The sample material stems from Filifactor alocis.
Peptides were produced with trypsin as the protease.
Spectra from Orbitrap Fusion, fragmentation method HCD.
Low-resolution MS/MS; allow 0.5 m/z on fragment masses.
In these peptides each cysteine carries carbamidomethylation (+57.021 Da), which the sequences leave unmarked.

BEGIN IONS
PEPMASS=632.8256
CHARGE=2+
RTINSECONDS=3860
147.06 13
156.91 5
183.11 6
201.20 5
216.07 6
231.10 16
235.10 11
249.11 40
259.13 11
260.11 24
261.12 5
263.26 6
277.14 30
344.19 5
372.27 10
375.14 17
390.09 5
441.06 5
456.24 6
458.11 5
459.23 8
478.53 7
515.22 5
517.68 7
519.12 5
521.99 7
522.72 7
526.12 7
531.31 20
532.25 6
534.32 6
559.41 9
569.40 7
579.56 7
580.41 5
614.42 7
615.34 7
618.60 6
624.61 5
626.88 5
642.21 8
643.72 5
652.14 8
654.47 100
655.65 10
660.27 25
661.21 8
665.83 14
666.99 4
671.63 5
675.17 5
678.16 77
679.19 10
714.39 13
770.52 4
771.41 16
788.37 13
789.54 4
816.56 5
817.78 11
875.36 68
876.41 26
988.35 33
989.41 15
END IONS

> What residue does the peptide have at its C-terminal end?
K, that is, lysine.

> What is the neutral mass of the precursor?
The expression (m/z − 1.00728) × 2 evaluates to 1263.637 Da.

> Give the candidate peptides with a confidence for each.
EFLSQEGVDLK - confident, 99%

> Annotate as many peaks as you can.
y1 147.06
a2 249.11
b2-H2O 259.13
y2 260.11
b2 277.14
y3 375.14
b3 390.09
y4-H2O 456.24
b4-H2O 459.23
y5 531.31
y5 13C 532.25
y10-H2O 2+ 559.41
y6-H2O 642.21
y6 660.27
y6 13C 661.21
y7-NH3 771.41
y7 788.37
y7 13C 789.54
y8 875.36
y8 13C 876.41
y9 988.35
y9 13C 989.41